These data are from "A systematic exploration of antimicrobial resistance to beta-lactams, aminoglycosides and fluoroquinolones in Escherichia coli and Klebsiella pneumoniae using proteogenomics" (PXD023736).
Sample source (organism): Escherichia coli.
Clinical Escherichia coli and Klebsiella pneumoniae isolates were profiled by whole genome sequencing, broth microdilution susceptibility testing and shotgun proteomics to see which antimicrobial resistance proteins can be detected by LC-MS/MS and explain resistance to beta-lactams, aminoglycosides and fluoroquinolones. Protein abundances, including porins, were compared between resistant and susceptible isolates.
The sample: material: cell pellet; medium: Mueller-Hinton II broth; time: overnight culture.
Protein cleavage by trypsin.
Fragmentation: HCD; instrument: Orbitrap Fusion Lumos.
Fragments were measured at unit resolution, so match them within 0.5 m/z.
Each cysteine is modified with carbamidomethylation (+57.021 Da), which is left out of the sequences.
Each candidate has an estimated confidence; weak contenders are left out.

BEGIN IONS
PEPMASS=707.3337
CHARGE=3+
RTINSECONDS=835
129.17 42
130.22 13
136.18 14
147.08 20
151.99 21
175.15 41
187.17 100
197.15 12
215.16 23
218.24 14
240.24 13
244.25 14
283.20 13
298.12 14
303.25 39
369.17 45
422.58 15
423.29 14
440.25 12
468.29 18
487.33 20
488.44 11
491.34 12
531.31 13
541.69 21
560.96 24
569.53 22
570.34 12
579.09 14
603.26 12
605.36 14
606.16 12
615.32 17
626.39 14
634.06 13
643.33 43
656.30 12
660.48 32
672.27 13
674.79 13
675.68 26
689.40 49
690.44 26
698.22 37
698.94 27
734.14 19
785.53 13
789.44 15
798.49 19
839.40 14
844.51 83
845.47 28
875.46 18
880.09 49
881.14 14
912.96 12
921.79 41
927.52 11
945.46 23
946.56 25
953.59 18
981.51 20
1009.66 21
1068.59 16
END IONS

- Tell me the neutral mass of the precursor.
  2118.979 Da, which is the difference m/z − 1.00728 multiplied by 3.

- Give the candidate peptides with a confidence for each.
  TLM[Oxidation]YEFNHSHPSEVEKR, 99%

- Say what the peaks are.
  175.15 y1, 303.25 y2, 531.31 y4, 844.51 y7, 981.51 y8, 491.34 y8++, 1068.59 y9, 603.26 y10++, 734.14 y12++, 798.49 y13++, 880.09 y14++, 953.59 y15++, 215.16 b2, 197.15 b2-H2O, 187.17 a2, 660.48 y5 or y11++, 136.18 immonium Y, 845.47 y7 isotope